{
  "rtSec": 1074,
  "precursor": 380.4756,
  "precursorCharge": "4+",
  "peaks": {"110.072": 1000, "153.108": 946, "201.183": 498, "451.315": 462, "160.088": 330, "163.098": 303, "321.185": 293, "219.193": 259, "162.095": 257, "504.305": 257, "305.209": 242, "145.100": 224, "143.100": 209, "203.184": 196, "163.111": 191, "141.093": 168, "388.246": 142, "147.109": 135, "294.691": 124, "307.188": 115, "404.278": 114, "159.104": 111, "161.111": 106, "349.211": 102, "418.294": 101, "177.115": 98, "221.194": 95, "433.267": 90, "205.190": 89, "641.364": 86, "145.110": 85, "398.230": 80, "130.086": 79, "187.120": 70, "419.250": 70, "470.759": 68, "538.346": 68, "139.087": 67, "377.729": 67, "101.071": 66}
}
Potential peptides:
* [+304.2054]-AGAHLQ[+0.9840]GGAK[+304.2054]: 0.95
Modified residues: an iTRAQ 8-plex tag on the N-terminus, deamidation on Q6 and an iTRAQ 8-plex tag on K10; Matched intensity: 32%; Cleavages seen: 6 of 9; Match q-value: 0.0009; Stretches of unproven order: A1-G2, Q6-G7, G8-A9
Peak annotations: {"110.072": "imm(H)", "305.209": "tag ion", "321.185": "b4(2+)", "377.729": "b5(2+)", "433.267": "b2", "451.315": "y1", "470.759": "b7(2+)", "504.305": "b3", "641.364": "b4"}

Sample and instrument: In terms of species, the sample is from Homo sapiens. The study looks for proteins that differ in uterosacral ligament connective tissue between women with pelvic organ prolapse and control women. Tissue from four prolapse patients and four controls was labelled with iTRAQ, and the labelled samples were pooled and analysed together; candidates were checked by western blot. Experimental condition: material: uterosacral ligament connective tissue. Digested with trypsin. Mass spectrometer: Q Exactive.